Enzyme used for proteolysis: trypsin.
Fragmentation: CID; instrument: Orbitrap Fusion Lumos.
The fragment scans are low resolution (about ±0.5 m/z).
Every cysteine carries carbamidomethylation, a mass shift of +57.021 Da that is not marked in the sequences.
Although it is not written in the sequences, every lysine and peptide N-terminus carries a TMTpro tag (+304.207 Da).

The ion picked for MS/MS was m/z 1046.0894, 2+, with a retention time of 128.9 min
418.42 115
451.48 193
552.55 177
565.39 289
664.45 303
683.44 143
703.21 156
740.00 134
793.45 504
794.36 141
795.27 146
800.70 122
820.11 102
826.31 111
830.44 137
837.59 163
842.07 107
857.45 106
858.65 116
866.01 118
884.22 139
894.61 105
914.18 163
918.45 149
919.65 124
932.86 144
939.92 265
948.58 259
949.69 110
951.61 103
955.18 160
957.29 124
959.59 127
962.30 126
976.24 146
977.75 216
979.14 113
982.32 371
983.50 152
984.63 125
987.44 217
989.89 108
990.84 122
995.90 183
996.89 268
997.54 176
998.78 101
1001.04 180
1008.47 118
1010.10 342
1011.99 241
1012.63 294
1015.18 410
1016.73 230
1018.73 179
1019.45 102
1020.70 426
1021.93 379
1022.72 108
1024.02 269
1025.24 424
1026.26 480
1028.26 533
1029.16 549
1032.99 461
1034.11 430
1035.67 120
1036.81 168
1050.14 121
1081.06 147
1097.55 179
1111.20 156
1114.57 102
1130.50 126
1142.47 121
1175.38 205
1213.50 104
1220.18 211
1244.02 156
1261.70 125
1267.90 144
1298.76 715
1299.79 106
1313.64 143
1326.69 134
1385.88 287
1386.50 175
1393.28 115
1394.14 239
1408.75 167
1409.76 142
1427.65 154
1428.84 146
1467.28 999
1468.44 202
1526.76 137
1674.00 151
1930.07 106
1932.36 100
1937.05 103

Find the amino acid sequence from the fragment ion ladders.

The precursor's neutral mass is 2090.164 Da, given m/z 1046.0894 and charge 2+.

y ions: C-terminus first, starting mass water plus a proton (19.018):
y1 451.48: +432.46 = K(+304.21)
y2 552.55: +101.07 = T
y3 683.44: +130.89 = M
y4 830.44: +147.00 = F
y5 959.59: +129.15 = E
y 1298.76: +339.17 = a gap that this step does not resolve
y 1427.65: +128.89 = E
y 1526.76: +99.11 = V
y 1674.00: +147.24 = F
MH+ - last y ion: 417.17 = L/I with the terminal +304.21

b ladder, starting at 1.007 for a proton, read from the N-terminus:
b1 418.42: +417.41 = L/I with the terminal +304.21
b2 565.39: +146.97 = F
b3 664.45: +99.06 = V
b4 793.45: +129.00 = E
b 1261.70: +468.25 = a gap that this step does not resolve
b 1408.75: +147.05 = F
Subtracting water and the last b ion from MH+: 664.41 = a gap that this step does not resolve

Partial sequence: LFVE[gap 339.17]EFMTK. Mass does not tell L from I, so L stands for either.

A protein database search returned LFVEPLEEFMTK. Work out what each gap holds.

The gap of 339.17 is PLE, calculated 339.179.
The whole peptide comes to 2090.162 Da, against 2090.164 measured.

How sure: very high, 99%
Ions assigned: 418.42 = b1 | 451.48 = y1 | 552.55 = y2 | 565.39 = b2 | 664.45 = b3 | 683.44 = y3 | 793.45 = b4 | 794.36 = b4 iso1 | 830.44 = y4 | 837.59 = y11^2+ | 959.59 = y5 | 1114.57 = b7-H2O | 1261.70 = b8 | 1298.76 = y8 | 1299.79 = y8 iso1 | 1408.75 = b9 | 1409.76 = b9 iso1 | 1427.65 = y9 | 1428.84 = y9 iso1 | 1526.76 = y10 | 1674.00 = y11